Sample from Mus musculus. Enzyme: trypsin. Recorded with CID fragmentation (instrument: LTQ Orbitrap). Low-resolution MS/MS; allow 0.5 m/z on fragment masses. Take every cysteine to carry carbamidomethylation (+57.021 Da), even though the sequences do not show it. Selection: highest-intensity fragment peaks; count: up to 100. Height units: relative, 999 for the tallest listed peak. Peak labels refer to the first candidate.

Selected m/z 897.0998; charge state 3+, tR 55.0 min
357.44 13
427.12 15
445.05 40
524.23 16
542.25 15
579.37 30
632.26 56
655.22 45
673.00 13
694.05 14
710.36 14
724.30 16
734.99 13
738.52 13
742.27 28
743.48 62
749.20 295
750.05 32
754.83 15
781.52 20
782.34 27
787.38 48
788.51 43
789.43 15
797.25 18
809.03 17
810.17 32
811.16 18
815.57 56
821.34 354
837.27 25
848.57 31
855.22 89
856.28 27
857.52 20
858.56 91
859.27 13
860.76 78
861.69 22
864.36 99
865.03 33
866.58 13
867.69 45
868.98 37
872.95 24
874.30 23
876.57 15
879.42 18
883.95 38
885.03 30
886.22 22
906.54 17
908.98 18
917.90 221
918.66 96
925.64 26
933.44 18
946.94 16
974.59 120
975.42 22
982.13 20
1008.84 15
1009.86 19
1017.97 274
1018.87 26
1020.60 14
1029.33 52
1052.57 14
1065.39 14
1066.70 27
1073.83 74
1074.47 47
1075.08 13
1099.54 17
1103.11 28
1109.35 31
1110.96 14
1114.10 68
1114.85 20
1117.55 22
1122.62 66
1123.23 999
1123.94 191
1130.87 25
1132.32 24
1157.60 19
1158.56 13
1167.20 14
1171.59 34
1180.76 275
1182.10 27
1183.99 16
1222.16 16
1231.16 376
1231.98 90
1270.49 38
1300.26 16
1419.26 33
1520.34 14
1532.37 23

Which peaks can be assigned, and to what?
917.90 y16^2+, 974.59 y17^2+ +L, 1017.97 y18^2+ +S, 1123.23 y20^2+ +PL, 749.20 y20^3+, 1180.76 y21^2+ +D, 1231.16 y22^2+ +T, 821.34 y22^3+, 445.05 b4, 655.22 b6 +PL, 742.27 b7 +S, 855.22 b8 +L, 868.98 y16-H3PO4^2+, 925.64 y17-H3PO4^2+, 1182.10 y22-H3PO4^2+, 864.36 prec-H3PO4^3+, 856.28 b8 isotope

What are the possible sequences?
DITDPLSLNTCTDEAHVVLAS(+79.97)PLK (prob. 98%)

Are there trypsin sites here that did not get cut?
The peptide contains none.

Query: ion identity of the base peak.
At m/z 1123.23 the ion is y20^2+, which denotes the last 20 residues (PLSLNTCTDEAHVVLASPLK), charge 2+.

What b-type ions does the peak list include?
b4, b6, b7 and b8.